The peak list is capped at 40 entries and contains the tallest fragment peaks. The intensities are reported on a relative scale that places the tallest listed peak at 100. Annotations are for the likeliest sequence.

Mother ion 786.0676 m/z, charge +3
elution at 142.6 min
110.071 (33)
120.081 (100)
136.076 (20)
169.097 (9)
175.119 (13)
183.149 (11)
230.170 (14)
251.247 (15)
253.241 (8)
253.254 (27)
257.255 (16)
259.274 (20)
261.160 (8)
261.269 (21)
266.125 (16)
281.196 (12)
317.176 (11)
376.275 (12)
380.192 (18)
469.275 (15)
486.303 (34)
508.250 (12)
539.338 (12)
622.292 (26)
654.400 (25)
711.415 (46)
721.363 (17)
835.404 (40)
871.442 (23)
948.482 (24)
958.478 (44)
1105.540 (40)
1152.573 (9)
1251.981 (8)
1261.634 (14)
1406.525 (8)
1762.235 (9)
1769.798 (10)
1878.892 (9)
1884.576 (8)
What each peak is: [(175.12, "y(1) +R"), (486.30, "y(4) +PLT"), (654.40, "y(6) +PA"), (711.42, "y(7) +G"), (871.44, "y(8) +C[Carbamidomethyl]"), (958.48, "y(9) +S"), (1105.54, "y(10) +F"), (1261.63, "y(12) +GV"), (380.19, "b(3) +LEH"), (508.25, "b(4) +Q"), (622.29, "b(5) +N"), (721.36, "b(6) +V"), (835.40, "b(7) +N"), (948.48, "b(8) +L"), (1152.57, "b(10) +FG"), (469.28, "y(4)-NH3"), (539.34, "y(5)-H2O"), (169.10, "int(PA)"), (261.16, "int(LF)"), (266.13, "int(HQ)"), (110.07, "immonium H"), (120.08, "immonium F")]
First choice: LEHQNVNLFGVFSC[Carbamidomethyl]GPAPLTR
How sure: 99%
PTMs: carbamidomethylation on C14; Molecular formula: C105H162N30O30S; Error: +0.7 ppm; Share of listed intensity explained: 71%; Bond coverage: 15 of 20; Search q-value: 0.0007; Protein: NAD(P)H oxidase (H2O2-forming) (MGAL_10B003361, A0A8B6EV54); Protein positions: 1453-1473; Neutral mass: 2355.181 Da; Residues whose order the peaks leave open: L1-H3, P16-A17, P18-T20

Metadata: Species: Mytilus galloprovincialis. Sample conditions: run type: fraction series; material: hemocytes; tmt mix: 5 control and 5 Vibrio splendidus infected pools; fraction: high pH fraction 5. The digestion used trypsin. Data were collected on LTQ Orbitrap Elite.